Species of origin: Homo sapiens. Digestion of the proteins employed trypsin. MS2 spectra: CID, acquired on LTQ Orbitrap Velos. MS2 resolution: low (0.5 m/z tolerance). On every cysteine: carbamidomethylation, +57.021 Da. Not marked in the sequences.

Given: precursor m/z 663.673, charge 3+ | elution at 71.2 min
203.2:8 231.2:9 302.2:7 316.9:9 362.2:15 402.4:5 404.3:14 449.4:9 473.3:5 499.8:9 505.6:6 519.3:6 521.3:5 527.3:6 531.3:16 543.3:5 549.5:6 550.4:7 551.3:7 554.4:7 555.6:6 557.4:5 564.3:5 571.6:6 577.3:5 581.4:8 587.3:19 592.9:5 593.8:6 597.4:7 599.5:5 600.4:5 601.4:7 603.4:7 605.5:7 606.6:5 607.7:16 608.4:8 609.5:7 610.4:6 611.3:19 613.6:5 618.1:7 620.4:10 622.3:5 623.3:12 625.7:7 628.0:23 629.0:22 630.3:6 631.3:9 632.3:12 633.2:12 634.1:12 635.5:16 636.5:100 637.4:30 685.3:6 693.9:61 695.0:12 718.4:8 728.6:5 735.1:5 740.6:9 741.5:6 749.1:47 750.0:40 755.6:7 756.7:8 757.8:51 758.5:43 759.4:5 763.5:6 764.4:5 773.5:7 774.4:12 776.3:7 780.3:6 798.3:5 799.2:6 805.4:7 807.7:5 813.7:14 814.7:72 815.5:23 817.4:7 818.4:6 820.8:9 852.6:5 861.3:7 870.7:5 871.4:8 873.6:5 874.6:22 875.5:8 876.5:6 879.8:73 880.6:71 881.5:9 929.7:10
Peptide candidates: {"MVMIQDGPQNTGADK[Label:13C(6)15N(2)]PLR[Label:13C(6)15N(4)]": "99%"}
Modified residues: a heavy SILAC label on K15 and a heavy SILAC label on R18
Molecular formula: C70[13C]12H139N19[15N]6O27S2
Intensity explained: 34%
Bonds covered: 8 of 17
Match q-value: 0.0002
Protein: Far upstream element-binding protein 1 (FUBP1, Q96AE4)
Taxon: Homo sapiens
Ions assigned: 203.2 = a2, 231.2 = b2, 362.2 = b3, 531.3 = y4, 587.3 = y16^3, 603.4 = b5, 636.5 = y12^2, 693.9 = y13^2, 718.4 = b6, 757.8 = y14^2, 774.4 = y7, 814.7 = y15^2, 879.8 = y16^2, 929.7 = y17^2